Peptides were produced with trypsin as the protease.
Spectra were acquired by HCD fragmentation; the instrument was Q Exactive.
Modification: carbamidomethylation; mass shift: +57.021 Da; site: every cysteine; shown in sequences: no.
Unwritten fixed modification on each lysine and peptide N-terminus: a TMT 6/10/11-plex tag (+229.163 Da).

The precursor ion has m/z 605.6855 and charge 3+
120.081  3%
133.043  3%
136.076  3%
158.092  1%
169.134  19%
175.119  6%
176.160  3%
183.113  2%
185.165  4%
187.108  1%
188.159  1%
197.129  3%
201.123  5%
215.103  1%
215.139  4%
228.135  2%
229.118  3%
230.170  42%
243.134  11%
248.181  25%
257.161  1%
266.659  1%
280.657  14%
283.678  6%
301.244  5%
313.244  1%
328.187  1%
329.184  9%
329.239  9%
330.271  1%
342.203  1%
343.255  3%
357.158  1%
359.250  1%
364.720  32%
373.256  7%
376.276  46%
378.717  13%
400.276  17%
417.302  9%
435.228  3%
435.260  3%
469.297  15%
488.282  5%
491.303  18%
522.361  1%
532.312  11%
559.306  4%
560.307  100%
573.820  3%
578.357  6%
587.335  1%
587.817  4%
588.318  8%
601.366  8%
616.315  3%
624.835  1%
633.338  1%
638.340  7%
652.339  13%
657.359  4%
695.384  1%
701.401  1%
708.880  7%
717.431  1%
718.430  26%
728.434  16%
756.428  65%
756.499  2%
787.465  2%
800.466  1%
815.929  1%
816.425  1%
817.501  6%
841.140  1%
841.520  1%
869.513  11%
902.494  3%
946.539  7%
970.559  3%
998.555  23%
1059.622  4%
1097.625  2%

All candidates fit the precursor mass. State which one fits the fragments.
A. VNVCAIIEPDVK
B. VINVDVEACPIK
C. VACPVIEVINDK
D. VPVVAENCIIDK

C, i.e. VACPVIEVINDK.

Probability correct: 0.99
Labelled peaks:
* 133.043 = immonium C(cam)
* 169.134 = int(PV-CO)
* 197.129 = int(PV)
* 201.123 = int(EV-CO)
* 215.139 = int(IE-CO)
* 228.135 = int(IN)
* 229.118 = int(EV)
* 230.170 = intact tag
* 243.134 = int(IE)
* 301.244 = a1
* 329.239 = b1
* 342.203 = int(VIE)
* 357.158 = int(CPV)
* 359.250 = y1-NH3
* 376.276 = y1
* 400.276 = b2
* 491.303 = y2
* 532.312 = a3
* 560.307 = b3
* 587.335 = y3-H2O
* 588.318 = y3-NH3
* 657.359 = b4
* 701.401 = y4-NH3
* 718.430 = y4
* 728.434 = a5
* 756.428 = b5
* 800.466 = y5-NH3
* 817.501 = y5
* 841.520 = a6
* 869.513 = b6
* 946.539 = y6
* 970.559 = a7
* 998.555 = b7
* 1059.622 = y7
* 1097.625 = b8